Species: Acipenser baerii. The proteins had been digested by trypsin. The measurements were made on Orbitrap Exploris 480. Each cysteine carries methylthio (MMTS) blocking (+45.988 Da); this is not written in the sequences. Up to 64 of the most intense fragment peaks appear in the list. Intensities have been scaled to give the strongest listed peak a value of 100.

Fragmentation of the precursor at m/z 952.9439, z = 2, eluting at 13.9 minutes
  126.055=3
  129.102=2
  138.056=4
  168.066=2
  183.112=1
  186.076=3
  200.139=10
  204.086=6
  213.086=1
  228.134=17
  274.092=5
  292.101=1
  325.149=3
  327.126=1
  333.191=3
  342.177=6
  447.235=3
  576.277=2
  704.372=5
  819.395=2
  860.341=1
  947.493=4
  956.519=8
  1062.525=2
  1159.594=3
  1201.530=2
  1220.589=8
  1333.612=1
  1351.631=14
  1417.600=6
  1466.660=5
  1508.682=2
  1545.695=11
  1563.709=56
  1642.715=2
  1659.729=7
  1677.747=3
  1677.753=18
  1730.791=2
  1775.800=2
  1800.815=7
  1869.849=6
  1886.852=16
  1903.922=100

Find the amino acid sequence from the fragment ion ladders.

Precursor at m/z 952.9439 and 2+, hence neutral mass 1903.873 Da.

y series (read from the C-terminus; start 19.018, water plus a proton):
y2 333.191: +314.173 = maybe K + W; order not shown
y3 447.235: +114.044 = N
y4 576.277: +129.042 = E
y5 704.372: +128.095 = K
y6 819.395: +115.023 = D
y7 947.493: +128.098 = K
y8 1062.525: +115.032 = D
y10 1220.589: +158.064 = maybe A + S, or G + T; order not shown
y11 1351.631: +131.042 = M
y12 1466.660: +115.029 = D
y13 1563.709: +97.049 = P
y14 1677.753: +114.044 = N
Going from the last y ion to the whole peptide (MH+): 227.13 = maybe A + R, or L/I + N, or Q + V; order not shown

b series from the N-terminal end, starting value H+ (1.007):
b2 228.134: +227.127 = maybe A + R, or L/I + N, or Q + V; order not shown
b3 342.177: +114.043 = N

These singly charged ions give only part of the sequence: [gap 227.127]NPDM[gap 158.064]DKDKEN[gap 314.173].

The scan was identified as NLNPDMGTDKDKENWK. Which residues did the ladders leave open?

NL weighs 227.127, for the gap of 227.127.
GT weighs 158.069, for the gap of 158.064.
WK weighs 314.174, for the gap of 314.173.
The peptide's calculated mass is 1903.873 Da.

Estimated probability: 99%
Fragment annotation: y1-H2O = 129.102; a2 = 200.139; int(PD) = 213.086; b2 = 228.134; b3-NH3 = 325.149; y2 = 333.191; b3 = 342.177; y3 = 447.235; y4 = 576.277; y5 = 704.372; y6 = 819.395; y7 = 947.493; y8 = 1062.525; y10 = 1220.589; y11-H2O = 1333.612; y11 = 1351.631; y12 = 1466.660; y13-H2O = 1545.695; y13 = 1563.709; y14-H2O = 1659.729; y14 = 1677.753